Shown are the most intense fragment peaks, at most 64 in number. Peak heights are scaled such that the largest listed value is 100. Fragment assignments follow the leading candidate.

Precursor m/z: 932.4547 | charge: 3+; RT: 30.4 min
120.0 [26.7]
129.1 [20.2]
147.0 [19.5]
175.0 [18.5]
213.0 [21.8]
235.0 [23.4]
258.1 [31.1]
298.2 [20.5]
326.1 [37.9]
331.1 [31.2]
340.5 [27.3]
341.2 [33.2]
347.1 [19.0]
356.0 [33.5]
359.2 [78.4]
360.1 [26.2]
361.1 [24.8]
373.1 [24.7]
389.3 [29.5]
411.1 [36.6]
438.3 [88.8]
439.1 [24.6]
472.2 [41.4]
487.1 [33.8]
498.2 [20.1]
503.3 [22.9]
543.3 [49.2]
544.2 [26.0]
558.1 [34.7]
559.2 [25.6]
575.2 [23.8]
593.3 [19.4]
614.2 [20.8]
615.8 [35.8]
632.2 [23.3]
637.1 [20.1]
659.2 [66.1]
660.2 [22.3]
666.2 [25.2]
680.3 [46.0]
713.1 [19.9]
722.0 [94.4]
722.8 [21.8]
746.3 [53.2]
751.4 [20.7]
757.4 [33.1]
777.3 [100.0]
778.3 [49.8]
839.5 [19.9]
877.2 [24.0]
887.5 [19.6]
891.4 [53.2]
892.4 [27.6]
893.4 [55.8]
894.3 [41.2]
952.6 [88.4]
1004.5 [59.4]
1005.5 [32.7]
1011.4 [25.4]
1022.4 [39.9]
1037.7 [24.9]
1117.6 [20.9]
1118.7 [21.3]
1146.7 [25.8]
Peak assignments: y1 175.0, y3 359.2, y4 472.2, y5 543.3, y6 680.3, y6(2+) 340.5, y7 777.3, y7(2+) 389.3, y8 891.4, y9 1004.5, y10 1117.6, y11(2+) 615.8, y13(2+) 722.0, y14(2+) 757.4, y19(2+) 1037.7, y21(2+) 1146.7, b2 258.1, b3 373.1, b5 575.2, b3-NH3 356.0, b4-NH3 487.1, b5-NH3 558.1, b16-H2O(2+) 887.5, imm. F 120.0, y3 13C 360.1, y7 13C 778.3, y8 13C 892.4, y9 13C 1005.5
Sequences that fit:
#1 QEDMAFTC[+57.0215]EGLAPDIIINPHAIPSR (99%)
Mods: carbamidomethylation on C8
Calculated mass: 2794.3418 Da
Bond coverage: 17 of 24
Protein: DNA-directed RNA polymerase II subunit RPB2 (Polr2B, P08266)
Position in protein: 953-977
Taxon: Drosophila melanogaster
Precursor neutral mass: 2794.342 Da

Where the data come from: Species listed for the study: Drosophila melanogaster and Homo sapiens. Sample conditions: strain: S2. Peptides were produced with trypsin as the protease. The data come from Orbitrap Fusion. Expect fragment mass errors of up to 0.5 m/z.